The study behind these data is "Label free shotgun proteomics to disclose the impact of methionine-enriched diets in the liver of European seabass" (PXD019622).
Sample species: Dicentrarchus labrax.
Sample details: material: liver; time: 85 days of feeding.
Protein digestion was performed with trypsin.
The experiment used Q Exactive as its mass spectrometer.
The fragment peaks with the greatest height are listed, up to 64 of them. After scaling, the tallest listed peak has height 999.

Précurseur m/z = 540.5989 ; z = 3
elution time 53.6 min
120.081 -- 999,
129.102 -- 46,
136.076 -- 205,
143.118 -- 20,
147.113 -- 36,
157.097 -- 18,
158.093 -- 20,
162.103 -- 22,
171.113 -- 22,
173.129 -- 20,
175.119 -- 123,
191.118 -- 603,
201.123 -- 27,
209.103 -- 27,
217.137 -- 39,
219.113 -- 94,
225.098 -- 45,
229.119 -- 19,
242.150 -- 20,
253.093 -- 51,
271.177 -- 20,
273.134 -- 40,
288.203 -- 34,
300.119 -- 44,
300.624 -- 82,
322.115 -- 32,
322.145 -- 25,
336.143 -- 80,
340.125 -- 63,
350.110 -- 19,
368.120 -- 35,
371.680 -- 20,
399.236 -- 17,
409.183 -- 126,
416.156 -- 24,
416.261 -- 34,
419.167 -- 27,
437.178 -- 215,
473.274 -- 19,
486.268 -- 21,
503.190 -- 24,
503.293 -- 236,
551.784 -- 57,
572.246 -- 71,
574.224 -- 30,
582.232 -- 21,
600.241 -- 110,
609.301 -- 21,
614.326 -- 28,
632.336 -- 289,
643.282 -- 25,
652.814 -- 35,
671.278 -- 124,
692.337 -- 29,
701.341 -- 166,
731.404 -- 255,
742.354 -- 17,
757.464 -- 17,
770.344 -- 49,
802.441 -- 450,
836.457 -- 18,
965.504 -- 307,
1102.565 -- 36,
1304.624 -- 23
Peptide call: AFPSDHYAVESQIR (0.99)
Calculated monoisotopic mass: 1618.7740 Da; Error: +0.6 ppm; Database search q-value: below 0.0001; Order not fixed by the main ion series: A1-F2
Annotated peaks:
- 120.081: imm. F
- 136.076: imm. Y
- 143.118: AV-CO internal
- 158.093: y1-NH3
- 171.113: AV internal
- 175.119: y1
- 191.118: a2
- 201.123: VE-CO internal
- 219.113: b2
- 225.098: DH-CO internal
- 229.119: VE internal
- 242.150: QI internal
- 253.093: DH internal
- 271.177: y2-NH3
- 288.203: y2
- 300.119: PSD internal
- 322.115: SDH-H2O internal
- 340.125: SDH internal
- 399.236: y3-NH3
- 416.156: DHY internal
- 416.261: y3
- 437.178: PSDH internal
- 486.268: y4-NH3
- 503.190: SDHY internal
- 503.293: y4
- 551.784: y9 2+
- 600.241: PSDHY internal
- 609.301: y10 2+
- 614.326: y5-H2O
- 632.336: y5
- 652.814: y11 2+
- 671.278: PSDHYA internal
- 692.337: y12-H2O 2+
- 701.341: y12 2+
- 731.404: y6
- 802.441: y7
- 965.504: y8
- 1102.565: y9
- 1304.624: y11